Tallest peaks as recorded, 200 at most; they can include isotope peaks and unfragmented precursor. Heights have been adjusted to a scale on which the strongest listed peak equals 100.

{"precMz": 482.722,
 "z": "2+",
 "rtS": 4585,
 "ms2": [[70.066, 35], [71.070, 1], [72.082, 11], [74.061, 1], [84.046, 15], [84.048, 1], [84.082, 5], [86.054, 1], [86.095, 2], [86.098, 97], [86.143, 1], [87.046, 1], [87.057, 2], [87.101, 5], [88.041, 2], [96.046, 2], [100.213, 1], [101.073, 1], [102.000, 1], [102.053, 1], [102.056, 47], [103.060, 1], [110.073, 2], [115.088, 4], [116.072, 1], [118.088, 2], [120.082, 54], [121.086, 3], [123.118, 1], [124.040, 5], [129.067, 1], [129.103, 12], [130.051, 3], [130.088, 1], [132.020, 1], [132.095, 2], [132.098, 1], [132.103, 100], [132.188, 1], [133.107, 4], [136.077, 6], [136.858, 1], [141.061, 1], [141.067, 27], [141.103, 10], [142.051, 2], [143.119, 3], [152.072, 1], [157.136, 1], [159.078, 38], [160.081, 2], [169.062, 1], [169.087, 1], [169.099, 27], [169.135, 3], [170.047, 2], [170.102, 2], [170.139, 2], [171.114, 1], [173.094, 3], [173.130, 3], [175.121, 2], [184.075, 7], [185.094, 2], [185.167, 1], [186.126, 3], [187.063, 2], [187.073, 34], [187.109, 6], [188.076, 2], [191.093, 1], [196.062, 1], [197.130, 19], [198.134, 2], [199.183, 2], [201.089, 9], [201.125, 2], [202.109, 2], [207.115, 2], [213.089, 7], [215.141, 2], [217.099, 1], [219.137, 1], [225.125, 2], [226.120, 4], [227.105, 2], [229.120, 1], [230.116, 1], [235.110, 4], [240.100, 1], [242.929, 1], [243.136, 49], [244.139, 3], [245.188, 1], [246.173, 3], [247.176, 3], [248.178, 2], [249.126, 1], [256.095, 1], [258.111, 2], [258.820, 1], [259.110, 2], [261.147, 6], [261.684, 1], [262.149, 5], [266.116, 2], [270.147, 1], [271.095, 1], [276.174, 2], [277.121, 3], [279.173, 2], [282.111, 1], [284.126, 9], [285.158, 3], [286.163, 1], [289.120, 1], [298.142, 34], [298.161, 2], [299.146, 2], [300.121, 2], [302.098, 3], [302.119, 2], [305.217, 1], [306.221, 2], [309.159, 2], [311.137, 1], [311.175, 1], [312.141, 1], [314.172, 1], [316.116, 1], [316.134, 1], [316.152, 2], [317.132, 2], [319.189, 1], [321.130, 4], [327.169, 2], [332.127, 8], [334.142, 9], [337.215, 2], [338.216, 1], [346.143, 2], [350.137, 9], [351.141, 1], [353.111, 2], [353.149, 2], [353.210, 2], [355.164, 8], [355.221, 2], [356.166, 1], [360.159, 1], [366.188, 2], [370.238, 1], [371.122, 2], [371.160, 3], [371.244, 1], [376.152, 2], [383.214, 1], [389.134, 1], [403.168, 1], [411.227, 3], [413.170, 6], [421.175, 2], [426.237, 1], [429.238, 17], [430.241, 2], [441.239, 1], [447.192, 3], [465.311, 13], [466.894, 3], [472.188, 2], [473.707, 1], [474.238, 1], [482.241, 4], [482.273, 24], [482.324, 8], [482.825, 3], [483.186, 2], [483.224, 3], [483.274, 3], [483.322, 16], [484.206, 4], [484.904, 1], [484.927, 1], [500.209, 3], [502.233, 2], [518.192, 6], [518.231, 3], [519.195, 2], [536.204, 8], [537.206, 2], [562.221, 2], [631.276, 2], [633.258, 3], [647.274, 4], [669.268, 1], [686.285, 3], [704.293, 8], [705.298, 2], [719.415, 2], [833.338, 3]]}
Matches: {"GEFSDPAEL": "99%"}
PTMs: none
Monoisotopic mass: 963.4185 Da
Backbone bonds with an ion: 7 of 8
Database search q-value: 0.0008
Protein match: Protein Hook homolog 2 (HOOK2, Q96ED9)
Location: 103-111
Protein's organism: Homo sapiens
Residues whose order the peaks leave open: G1-E2
Peak assignments: 132.103 = y1 +L | 261.147 = y2 +E | 429.238 = y4 +PA | 187.073 = b2 +GE | 334.142 = b3 +F | 421.175 = b4 +S | 536.204 = b5 +D | 633.258 = b6 +P | 704.293 = b7 +A | 833.338 = b8 +E | 243.136 = y2-18 | 314.172 = y3-18 | 411.227 = y4-18 | 169.062 = b2-18 | 316.134 = b3-18 | 403.168 = b4-18 | 518.192 = b5-18 | 686.285 = b7-18 | 159.078 = a2 | 141.103 = internal PA-28 | 169.099 = internal PA | 173.094 = internal AE-28 | 185.094 = internal DP-28 | 201.089 = internal AE | 207.115 = internal FS-28 | 213.089 = internal DP | 217.099 = internal FS-18 | 235.110 = internal FS | 249.126 = internal EF-28 | 259.110 = internal EF-18 | 277.121 = internal EF | 282.111 = internal SDP-18 | 284.126 = internal DPA | 298.142 = internal PAE | 300.121 = internal SDP | 332.127 = internal FSD-18 | 350.137 = internal FSD | 371.160 = internal SDPA | 413.170 = internal DPAE | 447.192 = internal FSDP | 70.066 = P immonium | 84.046 = E-18 immonium | 86.098 = L/I immonium | 88.041 = D immonium | 102.056 = E immonium | 120.082 = F immonium | 71.070 = P immonium 13C | 103.060 = E immonium 13C | 121.086 = F immonium 13C | 133.107 = y1 13C | 160.081 = a2 13C | 170.102 = internal PA 13C | 188.076 = b2 13C | 244.139 = y2-18 13C | 299.146 = internal PAE 13C | 351.141 = internal FSD 13C | 430.241 = y4 13C | 519.195 = b5-18 13C | 537.206 = b5 13C | 705.298 = b7 13C

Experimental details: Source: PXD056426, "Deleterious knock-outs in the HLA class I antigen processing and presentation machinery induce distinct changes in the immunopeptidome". This sample is of Homo sapiens origin. The sample: strain: HAP1; material: cultured cells; extract: HLA class I immunopeptides (W6/32 immunoprecipitation). The peptides went into the measurement without being digested by a protease. Spectra were acquired by HCD fragmentation; the instrument was Q Exactive HF.